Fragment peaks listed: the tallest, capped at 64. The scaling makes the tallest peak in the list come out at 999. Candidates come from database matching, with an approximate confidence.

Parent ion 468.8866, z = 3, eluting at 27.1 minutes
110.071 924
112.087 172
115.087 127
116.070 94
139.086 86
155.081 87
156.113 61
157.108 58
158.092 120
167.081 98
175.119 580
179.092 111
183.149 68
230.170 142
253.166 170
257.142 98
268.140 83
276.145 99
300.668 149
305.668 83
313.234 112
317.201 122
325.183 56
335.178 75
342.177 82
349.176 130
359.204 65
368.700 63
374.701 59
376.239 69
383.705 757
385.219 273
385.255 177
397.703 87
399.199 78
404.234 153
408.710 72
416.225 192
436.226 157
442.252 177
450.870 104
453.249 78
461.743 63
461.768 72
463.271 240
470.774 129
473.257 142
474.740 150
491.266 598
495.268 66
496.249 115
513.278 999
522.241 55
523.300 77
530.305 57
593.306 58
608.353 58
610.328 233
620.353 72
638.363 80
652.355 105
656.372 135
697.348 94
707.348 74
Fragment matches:
* 110.07 = imm H
* 112.09 = imm R-NH3
* 155.08 = PG internal
* 157.11 = y(1)-H2O
* 158.09 = y(1)-NH3
* 175.12 = y(1)
* 230.17 = whole tag
* 257.14 = y(5)^2
* 305.67 = y(6)^2
* 317.20 = b(1)
* 342.18 = y(3)-NH3
* 349.18 = b(5)-H3PO4^2
* 359.20 = y(3)
* 376.24 = a(2)
* 397.70 = b(6)-H3PO4^2
* 399.20 = y(4)-NH3
* 404.23 = b(2)
* 408.71 = y(8)-H3PO4^2
* 416.23 = y(4)
* 436.23 = parent-H3PO4^3
* 463.27 = a(3)
* 473.26 = b(3)-H2O
* 474.74 = b(8)-H3PO4^2
* 491.27 = b(3)
* 495.27 = y(5)-H2O
* 496.25 = y(5)-NH3
* 513.28 = y(5)
* 593.31 = y(6)-NH3
* 610.33 = y(6)
* 697.35 = b(5)-H3PO4
ID: [+229.1629]-SSSHS[+79.9663]PPGPSR
Probability: 99%
Elemental formula: C52[13C]4H91N17[15N]O22P
Monoisotopic mass: 1403.6397 Da
Bond coverage: 8 of 10
Protein: RNA-binding protein 20 (RBM20, Q5T481)
Protein positions: 656-666
Taxon: Homo sapiens
Precursor neutral mass: 1403.638 Da
Order not shown by the fragments: H4-S5, P9-S10

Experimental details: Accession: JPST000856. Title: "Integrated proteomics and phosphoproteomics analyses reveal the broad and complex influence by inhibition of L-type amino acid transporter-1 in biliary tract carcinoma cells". The sample was prepared from Homo sapiens. The sample: strain: KKU-055; material: biliary tract cancer cells; extract: IMAC phosphopeptide enrichment. enzyme=trypsin. Acquisition instrument: Q Exactive.